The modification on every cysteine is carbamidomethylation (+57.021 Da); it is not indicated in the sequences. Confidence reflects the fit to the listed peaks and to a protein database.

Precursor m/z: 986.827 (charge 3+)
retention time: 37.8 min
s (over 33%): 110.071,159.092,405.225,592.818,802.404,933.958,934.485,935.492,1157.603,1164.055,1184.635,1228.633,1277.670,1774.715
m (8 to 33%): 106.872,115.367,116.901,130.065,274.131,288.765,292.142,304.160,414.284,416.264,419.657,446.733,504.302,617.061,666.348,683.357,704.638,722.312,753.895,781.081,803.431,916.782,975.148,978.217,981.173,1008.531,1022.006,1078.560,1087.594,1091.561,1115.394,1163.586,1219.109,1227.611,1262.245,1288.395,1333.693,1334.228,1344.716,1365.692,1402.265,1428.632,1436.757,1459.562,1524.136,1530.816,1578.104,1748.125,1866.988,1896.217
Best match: GPHLVQSDGTVPFWAHAGNAIPSSDQIR picked at isotope +1
Confidence: 90%
Mods: none
Chemical formula: C131H197N39O40
Calculated monoisotopic mass: 2956.4580 Da
Intensity explained: 41%
Precursor neutral mass: 2957.459 Da (M+1 peak)
Order not fixed by the main ion series: G1-H3, S7-V11, P12-W14, G18-A20, P22-D25, Q26-R28
What each peak is: 416.264 -> y3 +QIR; 802.404 -> y7; 1157.603 -> y11; 1228.633 -> y12 +A; 1365.692 -> y13 +H; 683.357 -> y13^2+; 1436.757 -> y14 +A; 933.958 -> y17^2+ +PFW; 1163.586 -> y22^2+; 1227.611 -> y23^2+ +Q; 1333.693 -> y25^2+ +LV; 292.142 -> b3 +GPH; 405.225 -> b4 +L; 504.302 -> b5 +V; 1091.561 -> b11; 1022.006 -> b20^2+; 1078.560 -> b21^2+ +I; 1219.109 -> y23-NH3^2+; 274.131 -> b3-H2O; 110.071 -> imm. H; 159.092 -> imm. W

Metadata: This one is from Homo sapiens. enzyme=trypsin. The technique used to fragment the peptides was HCD.